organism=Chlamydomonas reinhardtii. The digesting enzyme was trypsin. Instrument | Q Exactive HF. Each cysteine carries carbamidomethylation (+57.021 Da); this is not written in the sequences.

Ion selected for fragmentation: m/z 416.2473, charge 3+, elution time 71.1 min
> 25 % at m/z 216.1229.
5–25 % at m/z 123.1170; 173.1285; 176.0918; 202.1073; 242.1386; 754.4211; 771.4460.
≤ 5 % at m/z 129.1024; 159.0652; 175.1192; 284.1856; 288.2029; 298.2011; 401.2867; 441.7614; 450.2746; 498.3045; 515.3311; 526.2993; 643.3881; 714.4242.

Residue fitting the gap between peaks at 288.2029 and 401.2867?
Taking the difference yields 113.0838, in agreement with leucine or isoleucine (L/I), residue mass 113.0841.

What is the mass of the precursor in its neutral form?
From (m/z − 1.00728) × 3 we get 1245.720 Da.

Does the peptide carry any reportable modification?
No, there is none to report.

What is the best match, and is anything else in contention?
1) SLFKGAGANILR: 99%

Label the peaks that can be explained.
175.12 (y1) | 288.20 (y2) | 401.29 (y3) | 515.33 (y4) | 643.39 (y6) | 714.42 (y7) | 771.45 (y8) | 450.27 (y9^2+) | 498.30 (y4-NH3) | 754.42 (y8-NH3) | 441.76 (y9-NH3^2+) | 173.13 (a2)

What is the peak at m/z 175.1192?
The ion y1 gives the peak at m/z 175.1192; it corresponds to the last residue (R), charge 1+.

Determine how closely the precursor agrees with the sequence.
Error +0.6 ppm vs. calculated m/z 416.2471.